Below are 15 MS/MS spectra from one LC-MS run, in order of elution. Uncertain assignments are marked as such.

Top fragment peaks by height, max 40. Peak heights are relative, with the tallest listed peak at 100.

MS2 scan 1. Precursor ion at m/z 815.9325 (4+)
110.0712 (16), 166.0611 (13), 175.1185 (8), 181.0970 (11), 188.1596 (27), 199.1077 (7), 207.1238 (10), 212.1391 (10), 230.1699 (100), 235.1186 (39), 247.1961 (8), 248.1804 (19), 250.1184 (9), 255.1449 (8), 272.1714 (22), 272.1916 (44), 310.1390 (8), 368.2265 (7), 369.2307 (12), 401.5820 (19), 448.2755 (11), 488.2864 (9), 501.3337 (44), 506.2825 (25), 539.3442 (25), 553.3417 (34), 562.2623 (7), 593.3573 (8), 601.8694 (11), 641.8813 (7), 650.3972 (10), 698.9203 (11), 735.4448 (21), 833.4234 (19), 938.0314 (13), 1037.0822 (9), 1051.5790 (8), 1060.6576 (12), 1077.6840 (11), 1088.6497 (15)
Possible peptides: no peptide assigned

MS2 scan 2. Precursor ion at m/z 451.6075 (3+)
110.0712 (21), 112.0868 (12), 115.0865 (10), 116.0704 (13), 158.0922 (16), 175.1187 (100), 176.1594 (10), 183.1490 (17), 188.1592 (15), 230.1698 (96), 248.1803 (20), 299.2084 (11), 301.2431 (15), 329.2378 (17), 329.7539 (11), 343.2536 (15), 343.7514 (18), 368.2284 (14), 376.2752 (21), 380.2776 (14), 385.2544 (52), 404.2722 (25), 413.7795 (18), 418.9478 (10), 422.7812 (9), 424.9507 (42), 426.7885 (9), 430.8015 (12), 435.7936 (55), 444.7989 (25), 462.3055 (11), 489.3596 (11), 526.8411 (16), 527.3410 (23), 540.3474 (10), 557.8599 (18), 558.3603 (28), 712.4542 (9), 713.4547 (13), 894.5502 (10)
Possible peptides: {"[+229.1629]-VK[+229.1629]TT[+79.9663]PLR": 0.90, "[+229.1629]-VK[+229.1629]T[+79.9663]TPLR": 0.05}
Monoisotopic mass: 1351.7994 Da | Intensity explained: 47% | Cleavages seen: 4 of 6 | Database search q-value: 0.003 | Source protein: Transcriptional regulator ATRX (ATRX, P46100) | Protein positions: 659-665
Fragment annotation for the leading candidate: 112.0868 [immonium R-NH3]; 158.0922 [y1-NH3]; 175.1187 [y1]; 230.1698 [whole tag]; 301.2431 [a1]; 329.2378 [b1]; 343.7514 [b2 2+]; 368.2284 [y3-NH3]; 385.2544 [y3]; 418.9478 [parent-H3PO4 3+]; 435.7936 [b4-H3PO4 2+]

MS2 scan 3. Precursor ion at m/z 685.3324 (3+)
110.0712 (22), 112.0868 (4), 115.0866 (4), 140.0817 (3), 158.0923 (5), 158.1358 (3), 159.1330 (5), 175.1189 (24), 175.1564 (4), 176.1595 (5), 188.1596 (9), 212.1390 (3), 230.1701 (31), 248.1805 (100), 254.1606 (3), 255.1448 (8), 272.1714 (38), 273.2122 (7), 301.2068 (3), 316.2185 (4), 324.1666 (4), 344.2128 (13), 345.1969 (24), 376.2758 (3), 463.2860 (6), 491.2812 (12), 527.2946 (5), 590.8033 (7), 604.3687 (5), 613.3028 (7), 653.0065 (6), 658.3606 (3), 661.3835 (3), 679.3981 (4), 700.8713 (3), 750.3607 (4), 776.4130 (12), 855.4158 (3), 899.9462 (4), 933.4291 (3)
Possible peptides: none found

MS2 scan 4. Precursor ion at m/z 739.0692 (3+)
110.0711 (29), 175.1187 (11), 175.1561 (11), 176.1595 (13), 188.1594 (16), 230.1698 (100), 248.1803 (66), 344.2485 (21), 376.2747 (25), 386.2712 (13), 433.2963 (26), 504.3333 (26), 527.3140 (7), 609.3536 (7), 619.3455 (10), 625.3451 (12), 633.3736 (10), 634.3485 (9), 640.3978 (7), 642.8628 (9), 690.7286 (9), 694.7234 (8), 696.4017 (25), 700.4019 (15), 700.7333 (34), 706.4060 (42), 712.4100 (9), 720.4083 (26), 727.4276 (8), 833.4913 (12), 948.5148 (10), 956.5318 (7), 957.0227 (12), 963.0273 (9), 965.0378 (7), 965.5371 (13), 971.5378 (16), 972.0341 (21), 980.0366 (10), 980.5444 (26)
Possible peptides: {"[+229.1629]-RSALSSS[+79.9663]LRDLSEAGK[+229.1629]": 0.45, "[+229.1629]-RSALSS[+79.9663]SLRDLSEAGK[+229.1629]": 0.40, "[+229.1629]-RSALS[+79.9663]SSLRDLSEAGK[+229.1629]": 0.10}
Source protein: IQ motif and SEC7 domain-containing protein 1 (IQSEC1, Q6DN90) | Protein positions: 919-934
Fragment annotation for the leading candidate: 230.1698 [whole tag]; 376.2747 [y1]; 386.2712 [b1]; 433.2963 [y2]; 504.3333 [y3]; 527.3140 [b3-NH3]; 609.3536 [y9 2+]; 633.3736 [y4]; 640.3978 [b4-NH3]; 642.8628 [b10-H3PO4 2+]; 706.4060 [parent-H3PO4 3+]; 720.4083 [y5]; 727.4276 [b5-NH3]; 833.4913 [y6]; 948.5148 [y7]

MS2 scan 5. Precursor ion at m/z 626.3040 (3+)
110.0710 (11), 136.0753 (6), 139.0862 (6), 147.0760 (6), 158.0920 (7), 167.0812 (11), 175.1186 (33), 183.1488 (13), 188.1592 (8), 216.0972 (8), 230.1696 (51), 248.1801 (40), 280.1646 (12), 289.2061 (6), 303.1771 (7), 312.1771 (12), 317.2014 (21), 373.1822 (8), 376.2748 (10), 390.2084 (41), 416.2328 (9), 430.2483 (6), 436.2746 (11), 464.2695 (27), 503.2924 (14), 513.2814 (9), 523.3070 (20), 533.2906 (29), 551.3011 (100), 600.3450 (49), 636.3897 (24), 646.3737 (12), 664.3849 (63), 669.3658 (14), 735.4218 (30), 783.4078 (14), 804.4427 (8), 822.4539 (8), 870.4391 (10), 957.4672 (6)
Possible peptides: {"[+229.1629]-SFSLASSSNS[+79.9663]PISQR": 0.99}
Monoisotopic mass: 1875.8931 Da | Intensity explained: 80% | Cleavages seen: 11 of 14 | Source protein: Oxysterol-binding protein-related protein 11 (OSBPL11, Q9BXB4) | Protein positions: 172-186
Fragment annotation: 158.0920 [y1-NH3]; 175.1186 [y1]; 216.0972 [int. SQ]; 230.1696 [whole tag]; 289.2061 [a1]; 303.1771 [y2]; 317.2014 [b1]; 373.1822 [y3-NH3]; 390.2084 [y3]; 436.2746 [a2]; 464.2695 [b2]; 503.2924 [y4]; 523.3070 [a3]; 533.2906 [b3-H2O]; 551.3011 [b3]; 600.3450 [y5]; 636.3897 [a4]; 646.3737 [b4-H2O]; 664.3849 [b4]; 669.3658 [y6-H3PO4]; 735.4218 [b5]; 783.4078 [y7-H3PO4]; 804.4427 [b6-H2O]; 822.4539 [b6]; 870.4391 [y8-H3PO4]; 957.4672 [y9-H3PO4]

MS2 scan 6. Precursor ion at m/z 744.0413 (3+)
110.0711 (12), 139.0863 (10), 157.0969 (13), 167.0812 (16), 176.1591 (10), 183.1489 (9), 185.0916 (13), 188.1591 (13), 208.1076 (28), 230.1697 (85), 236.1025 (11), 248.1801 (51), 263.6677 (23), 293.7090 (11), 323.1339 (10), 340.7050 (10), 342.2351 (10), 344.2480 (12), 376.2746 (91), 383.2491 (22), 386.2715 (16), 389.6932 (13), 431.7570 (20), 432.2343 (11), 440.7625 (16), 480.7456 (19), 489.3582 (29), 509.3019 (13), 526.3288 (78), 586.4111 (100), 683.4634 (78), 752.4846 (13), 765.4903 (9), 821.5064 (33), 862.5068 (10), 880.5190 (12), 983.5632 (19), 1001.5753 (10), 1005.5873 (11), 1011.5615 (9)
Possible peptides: {"[+229.1629]-RAS[+79.9663]PGLSMPSSS[+79.9663]PPIK[+229.1629]": 0.85, "[+229.1629]-RAS[+79.9663]PGLSMPS[+79.9663]SSPPIK[+229.1629]": 0.05, "[+229.1629]-RAS[+79.9663]PGLSMPSS[+79.9663]SPPIK[+229.1629]": 0.05}
Monoisotopic mass: 2229.1036 Da | Intensity explained: 67% | Cleavages seen: 6 of 15 | Source protein: Krueppel-like factor 3 (KLF3, P57682) | Protein positions: 90-105
Fragment annotation for the leading candidate: 157.0969 [int. PS-CO]; 167.0812 [int. PS-H2O]; 185.0916 [int. PS]; 230.1697 [whole tag]; 263.6677 [b3-H3PO4 2+]; 293.7090 [y3 2+]; 340.7050 [b5-H3PO4 2+]; 342.2351 [y4 2+]; 376.2746 [y1]; 386.2715 [b1]; 389.6932 [b5 2+]; 440.7625 [b7-H3PO4 2+]; 480.7456 [b7-H2O 2+]; 489.3582 [y2]; 526.3288 [b3-H3PO4]; 586.4111 [y3]; 683.4634 [y4]; 752.4846 [y5-H3PO4]; 880.5190 [b7-H3PO4]; 1011.5615 [b8-H3PO4]

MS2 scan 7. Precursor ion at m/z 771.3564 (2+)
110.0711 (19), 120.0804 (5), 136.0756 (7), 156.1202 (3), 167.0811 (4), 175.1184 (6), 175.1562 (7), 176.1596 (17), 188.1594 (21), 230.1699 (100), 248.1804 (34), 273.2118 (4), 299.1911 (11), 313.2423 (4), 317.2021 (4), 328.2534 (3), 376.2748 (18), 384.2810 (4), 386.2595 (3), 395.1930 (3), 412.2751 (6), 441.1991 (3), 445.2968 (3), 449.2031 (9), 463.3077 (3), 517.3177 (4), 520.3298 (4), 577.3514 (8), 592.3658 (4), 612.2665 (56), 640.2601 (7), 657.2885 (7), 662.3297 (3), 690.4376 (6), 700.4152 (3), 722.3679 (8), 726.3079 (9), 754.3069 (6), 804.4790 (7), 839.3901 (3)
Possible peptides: none found

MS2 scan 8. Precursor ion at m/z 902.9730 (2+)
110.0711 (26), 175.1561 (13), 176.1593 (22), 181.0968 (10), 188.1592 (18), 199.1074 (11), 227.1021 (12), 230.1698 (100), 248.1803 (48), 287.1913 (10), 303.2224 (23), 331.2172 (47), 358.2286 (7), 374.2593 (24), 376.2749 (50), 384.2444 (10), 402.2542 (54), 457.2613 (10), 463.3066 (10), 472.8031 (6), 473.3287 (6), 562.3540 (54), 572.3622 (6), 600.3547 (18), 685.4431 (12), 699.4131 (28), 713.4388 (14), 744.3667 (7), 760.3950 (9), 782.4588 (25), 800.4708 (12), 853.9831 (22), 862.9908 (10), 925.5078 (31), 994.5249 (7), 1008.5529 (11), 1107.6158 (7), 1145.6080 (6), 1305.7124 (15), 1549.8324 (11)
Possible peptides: {"[+229.1629]-TAPTLS[+79.9663]PEHWK[+229.1629]": 0.99}
Monoisotopic mass: 1803.9326 Da | Intensity explained: 76% | Cleavages seen: 8 of 10 | Source protein: Chromosome alignment-maintaining phosphoprotein 1 (CHAMP1, Q96JM3) | Protein positions: 400-410
Fragment annotation: 110.0711 [immonium H]; 181.0968 [int. PT-H2O]; 199.1074 [int. PT]; 227.1021 [int. PE]; 230.1698 [whole tag]; 303.2224 [a1]; 331.2172 [b1]; 374.2593 [a2]; 376.2749 [y1]; 384.2444 [b2-H2O]; 402.2542 [b2]; 562.3540 [y2]; 572.3622 [a4]; 600.3547 [b4]; 685.4431 [a5]; 699.4131 [y3]; 713.4388 [b5]; 782.4588 [b6-H3PO4]; 853.9831 [parent-H3PO4 2+]; 925.5078 [y5]; 994.5249 [y6-H3PO4]; 1008.5529 [b8-H3PO4]; 1107.6158 [y7-H3PO4]; 1145.6080 [b9-H3PO4]; 1305.7124 [y9-H3PO4]

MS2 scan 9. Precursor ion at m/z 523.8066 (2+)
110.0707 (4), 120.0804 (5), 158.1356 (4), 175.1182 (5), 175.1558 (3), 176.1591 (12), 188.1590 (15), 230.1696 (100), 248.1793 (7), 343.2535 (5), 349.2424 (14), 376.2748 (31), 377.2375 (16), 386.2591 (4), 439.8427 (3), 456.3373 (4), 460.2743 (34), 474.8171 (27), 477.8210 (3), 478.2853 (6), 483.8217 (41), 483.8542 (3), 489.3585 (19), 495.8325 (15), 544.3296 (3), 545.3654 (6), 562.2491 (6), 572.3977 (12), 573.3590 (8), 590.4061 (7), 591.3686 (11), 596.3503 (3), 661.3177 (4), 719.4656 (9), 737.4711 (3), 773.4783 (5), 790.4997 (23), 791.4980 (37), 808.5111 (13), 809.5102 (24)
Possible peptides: no reliable match

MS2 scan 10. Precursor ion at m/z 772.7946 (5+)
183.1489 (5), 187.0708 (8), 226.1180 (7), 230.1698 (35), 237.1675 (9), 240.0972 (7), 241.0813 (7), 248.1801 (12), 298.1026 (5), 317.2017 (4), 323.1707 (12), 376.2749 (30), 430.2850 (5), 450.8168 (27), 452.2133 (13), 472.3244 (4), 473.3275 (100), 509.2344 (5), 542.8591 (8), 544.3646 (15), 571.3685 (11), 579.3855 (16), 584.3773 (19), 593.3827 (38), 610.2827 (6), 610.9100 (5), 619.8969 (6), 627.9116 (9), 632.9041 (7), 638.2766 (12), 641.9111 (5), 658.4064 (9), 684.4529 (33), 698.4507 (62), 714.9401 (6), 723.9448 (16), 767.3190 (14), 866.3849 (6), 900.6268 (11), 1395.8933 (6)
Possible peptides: {"[+229.1629]-SILK[+229.1629]PSTPIPPQEGEEVGES[+79.9663]SEEQDNAPK[+229.1629]": 0.45, "[+229.1629]-SILK[+229.1629]PSTPIPPQEGEEVGESS[+79.9663]EEQDNAPK[+229.1629]": 0.45}
Source protein: Tight junction protein 2 (TJP2, Q9UDY2) | Protein positions: 1048-1076
Fragment annotation for the leading candidate: 187.0708 [int. EG]; 226.1180 [int. PQ]; 230.1698 [whole tag]; 237.1675 [y2 2+]; 317.2017 [b1]; 323.1707 [int. PPQ]; 376.2749 [y1]; 430.2850 [b2]; 450.8168 [b4 2+]; 452.2133 [int. PPQE]; 473.3275 [y2]; 509.2344 [int. PPQEG]; 542.8591 [b6 2+]; 544.3646 [y3]; 584.3773 [b7-H2O 2+]; 593.3827 [b7 2+]; 632.9041 [b8-H2O 2+]; 638.2766 [int. PPQEGE]; 641.9111 [b8 2+]; 658.4064 [y4]; 698.4507 [b9 2+]; 900.6268 [b4]; 1395.8933 [b9]

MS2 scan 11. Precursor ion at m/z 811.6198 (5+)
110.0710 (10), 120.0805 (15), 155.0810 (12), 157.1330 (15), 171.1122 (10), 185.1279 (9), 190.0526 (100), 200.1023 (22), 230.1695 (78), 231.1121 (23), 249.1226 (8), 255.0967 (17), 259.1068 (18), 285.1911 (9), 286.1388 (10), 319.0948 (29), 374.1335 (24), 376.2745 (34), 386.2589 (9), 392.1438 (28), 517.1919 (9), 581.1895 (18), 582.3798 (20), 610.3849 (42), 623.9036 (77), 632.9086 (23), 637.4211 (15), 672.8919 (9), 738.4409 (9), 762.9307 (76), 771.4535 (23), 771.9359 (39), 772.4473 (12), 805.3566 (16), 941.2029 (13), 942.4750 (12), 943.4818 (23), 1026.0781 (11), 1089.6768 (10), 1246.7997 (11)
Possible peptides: {"[+42.0106]-M[+15.9949]EFDLGAALEPTSQK[+229.1629]PGVGAGHGGDPK[+229.1629]LS[+79.9663]PHK[+229.1629]": 0.90}
Monoisotopic mass: 4053.0640 Da | Intensity explained: 61% | Cleavages seen: 6 of 31 | Source protein: Immortalization up-regulated protein (IMUP, Q9GZP8) | Protein positions: 1-32
Fragment annotation: 110.0710 [immonium H]; 120.0805 [immonium F]; 190.0526 [b1]; 200.1023 [int. GAA]; 230.1695 [whole tag]; 255.0967 [b2-CH4SO]; 286.1388 [int. DLG]; 319.0948 [b2]; 374.1335 [int. EFD-H2O]; 376.2745 [y1]; 392.1438 [int. EFD]; 517.1919 [b4-CH4SO]; 581.1895 [b4]; 610.3849 [y3]; 623.9036 [y7-H3PO4 2+]; 672.8919 [y7 2+]; 738.4409 [y10-H3PO4 2+]; 771.4535 [int. PTSQK[+229.1629]]; 1026.0781 [y17-H3PO4 2+]; 1246.7997 [y7-H3PO4]

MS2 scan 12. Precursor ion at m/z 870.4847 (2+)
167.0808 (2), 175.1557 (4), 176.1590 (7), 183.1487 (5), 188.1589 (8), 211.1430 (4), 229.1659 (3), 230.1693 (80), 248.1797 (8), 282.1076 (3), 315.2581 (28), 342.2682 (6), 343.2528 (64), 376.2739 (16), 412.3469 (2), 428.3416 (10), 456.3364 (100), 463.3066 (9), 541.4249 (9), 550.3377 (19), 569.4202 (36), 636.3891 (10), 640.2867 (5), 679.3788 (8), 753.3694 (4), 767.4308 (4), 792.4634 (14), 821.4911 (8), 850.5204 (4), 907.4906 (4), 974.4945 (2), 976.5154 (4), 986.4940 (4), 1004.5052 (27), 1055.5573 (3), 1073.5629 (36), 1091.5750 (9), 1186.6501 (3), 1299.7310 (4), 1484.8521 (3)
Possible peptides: {"[+229.1629]-ILIPS[+79.9663]DIESSK[+229.1629]": 0.99}
Monoisotopic mass: 1738.9524 Da | Intensity explained: 80% | Cleavages seen: 9 of 10 | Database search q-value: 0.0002 | Source protein: NK-tumor recognition protein (NKTR, P30414) | Protein positions: 459-469
Fragment annotation: 183.1487 [int. IP-CO]; 211.1430 [int. IP]; 230.1693 [whole tag]; 315.2581 [a1]; 343.2528 [b1]; 376.2739 [y1]; 428.3416 [a2]; 456.3364 [b2]; 463.3066 [y2]; 541.4249 [a3]; 550.3377 [y3]; 569.4202 [b3]; 679.3788 [y4]; 792.4634 [y5]; 821.4911 [parent-H3PO4 2+]; 850.5204 [b6-H3PO4]; 907.4906 [y6]; 976.5154 [y7-H3PO4]; 1073.5629 [y8-H3PO4]; 1186.6501 [y9-H3PO4]; 1299.7310 [y10-H3PO4]

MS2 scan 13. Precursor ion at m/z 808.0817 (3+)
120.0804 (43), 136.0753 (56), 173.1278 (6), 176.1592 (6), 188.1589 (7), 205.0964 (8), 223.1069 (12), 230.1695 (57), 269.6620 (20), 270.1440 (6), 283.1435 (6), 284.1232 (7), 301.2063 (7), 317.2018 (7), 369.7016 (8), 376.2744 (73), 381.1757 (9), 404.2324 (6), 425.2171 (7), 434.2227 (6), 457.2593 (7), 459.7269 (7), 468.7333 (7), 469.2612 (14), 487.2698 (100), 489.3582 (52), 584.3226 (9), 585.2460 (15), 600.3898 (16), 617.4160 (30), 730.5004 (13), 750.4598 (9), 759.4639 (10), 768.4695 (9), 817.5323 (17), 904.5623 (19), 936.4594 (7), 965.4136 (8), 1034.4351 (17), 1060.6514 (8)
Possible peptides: {"[+229.1629]-SST[+79.9663]PPGESYFGVSSLQLK[+229.1629]": 0.95}
Monoisotopic mass: 2421.2235 Da | Intensity explained: 78% | Cleavages seen: 11 of 17 | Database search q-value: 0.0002 | Source protein: Serine/arginine repetitive matrix protein 2 (SRRM2, Q9UQ35) | Protein positions: 1041-1058
Fragment annotation: 120.0804 [immonium F]; 136.0753 [immonium Y]; 205.0964 [int. FG]; 230.1695 [whole tag]; 284.1232 [int. PGE]; 317.2018 [b1]; 376.2744 [y1]; 381.1757 [int. PPGE]; 404.2324 [b2]; 487.2698 [b3-H3PO4]; 489.3582 [y2]; 584.3226 [b4-H3PO4]; 585.2460 [b3]; 600.3898 [y3-NH3]; 617.4160 [y3]; 730.5004 [y4]; 817.5323 [y5]; 904.5623 [y6]; 965.4136 [b7]; 1034.4351 [b8-H2O]; 1060.6514 [y8]

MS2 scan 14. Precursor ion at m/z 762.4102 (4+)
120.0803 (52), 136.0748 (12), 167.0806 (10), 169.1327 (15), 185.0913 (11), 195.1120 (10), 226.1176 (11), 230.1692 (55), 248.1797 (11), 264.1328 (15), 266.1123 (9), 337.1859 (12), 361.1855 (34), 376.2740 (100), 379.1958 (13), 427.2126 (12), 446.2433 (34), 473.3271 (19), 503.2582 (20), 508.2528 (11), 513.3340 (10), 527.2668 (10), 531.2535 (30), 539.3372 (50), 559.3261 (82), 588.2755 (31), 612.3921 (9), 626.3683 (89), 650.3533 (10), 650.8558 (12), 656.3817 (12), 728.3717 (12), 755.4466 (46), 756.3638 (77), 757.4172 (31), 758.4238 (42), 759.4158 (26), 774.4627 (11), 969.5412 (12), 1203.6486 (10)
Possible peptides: {"[+229.1629]-SELPVVDETTTLLNERNS[+79.9663]LLHK[+229.1629]": 0.65, "[+229.1629]-SELPVVDET[+79.9663]TTLLNERNSLLHK[+229.1629]": 0.10, "[+229.1629]-SELPVVDETT[+79.9663]TLLNERNSLLHK[+229.1629]": 0.05, "[+229.1629]-SELPVVDETTT[+79.9663]LLNERNSLLHK[+229.1629]": 0.05}
Source protein: Metal transporter CNNM4 (CNNM4, Q6P4Q7) | Protein positions: 747-768
Fragment annotation for the leading candidate: 230.1692 [whole tag]; 376.2740 [y1]; 446.2433 [b2]; 513.3340 [y2]; 559.3261 [b3]; 650.3533 [y14 3+]; 656.3817 [b4]; 755.4466 [b5]; 774.4627 [y11-H3PO4 2+]; 969.5412 [b7]

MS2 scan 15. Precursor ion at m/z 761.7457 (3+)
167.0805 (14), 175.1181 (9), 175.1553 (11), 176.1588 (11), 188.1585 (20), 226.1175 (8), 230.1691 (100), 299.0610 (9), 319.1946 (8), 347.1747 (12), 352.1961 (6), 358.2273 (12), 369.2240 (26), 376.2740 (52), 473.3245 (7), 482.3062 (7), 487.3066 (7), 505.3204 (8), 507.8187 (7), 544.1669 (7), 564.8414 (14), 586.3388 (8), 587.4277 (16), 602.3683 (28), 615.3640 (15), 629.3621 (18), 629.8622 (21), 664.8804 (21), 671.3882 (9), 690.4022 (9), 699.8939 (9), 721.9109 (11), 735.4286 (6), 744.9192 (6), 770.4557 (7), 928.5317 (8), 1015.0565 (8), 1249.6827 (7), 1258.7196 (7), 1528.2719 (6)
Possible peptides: {"[+229.1629]-K[+229.1629]LGAGEGGEASVS[+79.9663]PEK[+229.1629]": 0.98}
Monoisotopic mass: 2282.2128 Da | Intensity explained: 55% | Cleavages seen: 8 of 15 | Source protein: Treacle protein (TCOF1, Q13428) | Protein positions: 1366-1381
Fragment annotation: 230.1691 [whole tag]; 376.2740 [y1]; 487.3066 [y2-H2O]; 505.3204 [y2]; 507.8187 [b6 2+]; 564.8414 [b8 2+]; 587.4277 [b1]; 602.3683 [y3]; 629.3621 [b9 2+]; 629.8622 [b9 2+ isotope]; 664.8804 [b10 2+]; 671.3882 [y4-H3PO4]; 770.4557 [y5-H3PO4]; 928.5317 [y7-H3PO4]

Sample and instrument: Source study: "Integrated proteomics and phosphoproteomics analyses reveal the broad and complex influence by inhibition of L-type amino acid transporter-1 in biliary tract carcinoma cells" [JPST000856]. The specimen is from Homo sapiens. Cleavage enzyme: trypsin. Recorded on Q Exactive.